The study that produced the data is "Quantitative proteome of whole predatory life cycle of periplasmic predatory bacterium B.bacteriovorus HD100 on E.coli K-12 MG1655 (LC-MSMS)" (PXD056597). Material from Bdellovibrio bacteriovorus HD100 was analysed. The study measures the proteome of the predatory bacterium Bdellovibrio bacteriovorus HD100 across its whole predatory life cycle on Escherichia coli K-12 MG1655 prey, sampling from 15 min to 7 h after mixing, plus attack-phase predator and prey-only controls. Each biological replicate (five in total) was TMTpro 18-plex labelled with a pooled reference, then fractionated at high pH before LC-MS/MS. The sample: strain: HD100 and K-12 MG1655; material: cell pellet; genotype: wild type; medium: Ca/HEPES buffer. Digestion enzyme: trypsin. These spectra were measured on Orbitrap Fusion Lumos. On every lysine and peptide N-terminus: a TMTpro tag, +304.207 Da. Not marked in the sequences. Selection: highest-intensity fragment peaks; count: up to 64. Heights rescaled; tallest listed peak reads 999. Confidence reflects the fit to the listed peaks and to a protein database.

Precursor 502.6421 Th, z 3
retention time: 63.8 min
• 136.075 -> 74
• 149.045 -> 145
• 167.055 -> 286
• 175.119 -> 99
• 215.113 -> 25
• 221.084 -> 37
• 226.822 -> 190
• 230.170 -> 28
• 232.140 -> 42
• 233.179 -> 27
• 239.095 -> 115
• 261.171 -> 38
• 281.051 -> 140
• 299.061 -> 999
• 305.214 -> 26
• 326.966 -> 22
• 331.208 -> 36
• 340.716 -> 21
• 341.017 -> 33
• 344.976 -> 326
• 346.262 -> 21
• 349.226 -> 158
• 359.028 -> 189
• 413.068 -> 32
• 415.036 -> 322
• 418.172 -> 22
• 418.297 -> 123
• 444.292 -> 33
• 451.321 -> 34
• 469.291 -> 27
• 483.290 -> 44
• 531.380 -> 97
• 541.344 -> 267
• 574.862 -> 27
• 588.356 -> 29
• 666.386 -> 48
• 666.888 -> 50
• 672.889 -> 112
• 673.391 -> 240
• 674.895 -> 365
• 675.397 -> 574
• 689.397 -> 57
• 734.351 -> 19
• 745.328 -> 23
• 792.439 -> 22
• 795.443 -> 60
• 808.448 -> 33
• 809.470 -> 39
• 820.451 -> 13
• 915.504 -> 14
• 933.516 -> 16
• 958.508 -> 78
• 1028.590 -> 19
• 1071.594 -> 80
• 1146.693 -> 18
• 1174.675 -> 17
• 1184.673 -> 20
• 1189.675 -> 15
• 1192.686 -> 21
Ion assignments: {"y1": 175.12, "y2": 232.14, "y3": 331.21, "y4": 444.29, "y5": 541.34, "y6 2+": 349.23, "b1": 418.30, "b2": 531.38, "b4": 809.47, "b5 2+": 483.29, "b7 2+": 588.36, "y2-NH3": 215.11, "y6-NH3 2+": 340.72, "y7-NH3": 795.44, "y8-NH3": 958.51, "y9-NH3": 1071.59, "immonium Y": 136.08, "whole tag": 305.21}
Best hit: LLYDRPLVGR
ID confidence: 99%
Next best: n/a
Mass error: -0.4 ppm
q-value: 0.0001
Source protein: Segregation and condensation protein A (scpA, Q6MLN1)
Residues: 109-118
Observed mass: 1504.904 Da